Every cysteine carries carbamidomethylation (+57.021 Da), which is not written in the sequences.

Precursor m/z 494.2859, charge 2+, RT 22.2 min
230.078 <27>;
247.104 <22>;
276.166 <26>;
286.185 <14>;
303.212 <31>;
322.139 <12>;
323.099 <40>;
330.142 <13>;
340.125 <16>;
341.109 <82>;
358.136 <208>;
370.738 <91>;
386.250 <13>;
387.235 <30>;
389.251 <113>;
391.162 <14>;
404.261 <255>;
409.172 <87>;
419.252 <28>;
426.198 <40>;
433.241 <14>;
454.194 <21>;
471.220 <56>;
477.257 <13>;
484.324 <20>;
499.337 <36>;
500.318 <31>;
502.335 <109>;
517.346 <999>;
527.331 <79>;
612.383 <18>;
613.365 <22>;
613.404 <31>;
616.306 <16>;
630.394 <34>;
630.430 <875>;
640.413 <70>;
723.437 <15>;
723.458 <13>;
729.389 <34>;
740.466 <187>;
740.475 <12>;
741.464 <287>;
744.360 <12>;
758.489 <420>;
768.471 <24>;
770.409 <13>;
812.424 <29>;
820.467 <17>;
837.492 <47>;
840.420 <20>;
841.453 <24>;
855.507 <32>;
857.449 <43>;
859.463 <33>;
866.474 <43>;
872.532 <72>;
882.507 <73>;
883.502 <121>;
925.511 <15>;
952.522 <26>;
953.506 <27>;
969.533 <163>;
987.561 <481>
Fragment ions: b2 at 230.078 | y2-NH3 at 286.185 | y2 at 303.212 | a3 at 330.142 | b3-H2O at 340.125 | b3-NH3 at 341.109 | b3 at 358.136 | y6-H2O^2+ at 370.738 | y3-H2O at 386.250 | y3-NH3 at 387.235 | y3 at 404.261 | b4-NH3 at 454.194 | b4 at 471.220 | int IITR at 484.324 | y4-H2O at 499.337 | y4-NH3 at 500.318 | y4 at 517.346 | y5-NH3 at 613.404 | y5 at 630.430 | y6-H2O at 740.475 | y6-NH3 at 741.464 | y6 at 758.489 | b7 at 841.453 | y7-NH3 at 855.507 | y7 at 872.532 | prec at 987.561
ID: DNQIITRK (prob. 99%)
Explained intensity: 71% | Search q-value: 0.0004 | Precursor neutral mass: 986.557 Da

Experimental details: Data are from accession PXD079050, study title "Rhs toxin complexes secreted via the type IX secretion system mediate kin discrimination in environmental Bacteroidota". The material is from Chryseobacterium nematophagum. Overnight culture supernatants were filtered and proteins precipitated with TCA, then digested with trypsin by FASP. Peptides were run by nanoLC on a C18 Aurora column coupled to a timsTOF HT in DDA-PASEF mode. Sample conditions: material: culture supernatant (secreted proteins); genotype: wild type; time: overnight culture; extract: TCA precipitation. Digestion: trypsin. The instrument used was timsTOF HT.